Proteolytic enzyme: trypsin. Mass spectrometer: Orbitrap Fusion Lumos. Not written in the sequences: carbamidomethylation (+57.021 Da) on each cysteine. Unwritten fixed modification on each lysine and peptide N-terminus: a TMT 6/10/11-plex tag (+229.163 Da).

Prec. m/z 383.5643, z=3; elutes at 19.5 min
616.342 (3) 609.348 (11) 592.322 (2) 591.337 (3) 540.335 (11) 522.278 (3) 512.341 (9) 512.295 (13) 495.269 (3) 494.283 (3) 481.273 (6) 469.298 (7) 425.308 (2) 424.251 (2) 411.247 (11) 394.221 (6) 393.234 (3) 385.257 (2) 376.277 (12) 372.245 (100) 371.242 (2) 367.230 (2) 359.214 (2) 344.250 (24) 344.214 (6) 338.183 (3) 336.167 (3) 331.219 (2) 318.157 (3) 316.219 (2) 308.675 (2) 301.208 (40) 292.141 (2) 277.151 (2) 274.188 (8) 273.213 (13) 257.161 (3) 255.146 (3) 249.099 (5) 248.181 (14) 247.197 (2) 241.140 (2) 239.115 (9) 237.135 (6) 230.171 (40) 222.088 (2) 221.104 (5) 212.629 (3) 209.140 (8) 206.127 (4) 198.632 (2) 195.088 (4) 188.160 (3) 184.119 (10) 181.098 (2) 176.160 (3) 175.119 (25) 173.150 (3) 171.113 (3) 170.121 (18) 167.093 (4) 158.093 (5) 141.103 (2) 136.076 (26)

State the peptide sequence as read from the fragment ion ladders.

With m/z 383.5643 and charge 3+, the precursor has a neutral mass of 1147.671 Da.

Reading from the C-terminal end, the y series starts at water plus a proton (19.018):
y1 175.119: +156.101 = R
y2 274.188: +99.069 = V
y3 411.247: +137.059 = H
y4 512.295: +101.048 = T
y5 609.348: +97.053 = P
Last y ion to MH+: 539.33 = a gap of unknown composition

Here is the b series, read from the N-terminus and starting from a proton (1.007):
b1 301.208: +300.201 = A with the terminal +229.16
b2 372.245: +71.037 = A
b3 469.298: +97.053 = P
b4 540.335: +71.037 = A

The spectrum matches AAPAPTHVR, whose calculated mass is 1147.666 Da.

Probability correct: 0.99
Interpreted peaks:
y1+ +R	175.119
y2+ +V	274.188
y3+ +H	411.247
y3++	206.127
y4+ +T	512.295
y5+ +P	609.348
b1+ +A	301.208
b2+ +A	372.245
b3+ +P	469.298
b4+ +A	540.335
y1-NH3+	158.093
y2-NH3+	257.161
y3-H2O+	393.234
y3-NH3+	394.221
y4-H2O+	494.283
y4-NH3+	495.269
y5-H2O+	591.337
y5-NH3+	592.322
a1+	273.213
a2+	344.250
a4+	512.341
internal HV-CO	209.140
internal TH-H2O	221.104
internal HV	237.135
internal TH	239.115
internal PTH-H2O	318.157
internal PTH	336.167
internal THV	338.183
tag ion	230.171